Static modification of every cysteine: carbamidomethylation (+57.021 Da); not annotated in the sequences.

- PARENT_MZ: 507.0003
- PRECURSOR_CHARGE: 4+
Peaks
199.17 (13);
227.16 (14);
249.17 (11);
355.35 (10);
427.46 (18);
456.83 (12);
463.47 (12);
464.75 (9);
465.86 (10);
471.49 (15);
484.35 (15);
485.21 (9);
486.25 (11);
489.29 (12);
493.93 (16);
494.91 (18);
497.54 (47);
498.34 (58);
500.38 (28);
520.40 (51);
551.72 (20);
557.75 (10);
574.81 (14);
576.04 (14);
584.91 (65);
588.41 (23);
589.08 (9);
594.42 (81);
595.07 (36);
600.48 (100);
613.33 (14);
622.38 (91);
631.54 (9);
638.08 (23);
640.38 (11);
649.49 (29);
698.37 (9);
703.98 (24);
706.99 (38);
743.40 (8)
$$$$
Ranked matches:
1. ILQEEDEENSDRGIHLK: near certain, 99%
PTMs: none
Precursor error: -4.4 ppm
Measured neutral mass: 2023.972 Da
Order not fixed by the main ion series: D11-K17
Peak labels:
y_8++	463.47
y_9++ +N	520.40
y_10++ +E	584.91
y_11++ +E	649.49
y_12++ +D	706.99
y_14+++ +EE	557.75
y_15+++ +Q	600.48
b_2+ +IL	227.16
b_3+ +Q	355.35
b_4+ +E	484.35
b_5+ +E	613.33
b_8++ +DEE	493.93
b_10++ +NS	594.42
a_2+ or y_3++	199.17

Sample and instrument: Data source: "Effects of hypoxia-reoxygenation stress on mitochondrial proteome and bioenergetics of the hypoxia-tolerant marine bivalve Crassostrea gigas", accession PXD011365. The sample analysed here came from Magallana gigas. Experimental condition: material: gill mitochondria; extract: phosphoprotein-enriched mitochondrial proteins. For digestion, trypsin was used. MS2 resolution: low (0.5 m/z tolerance).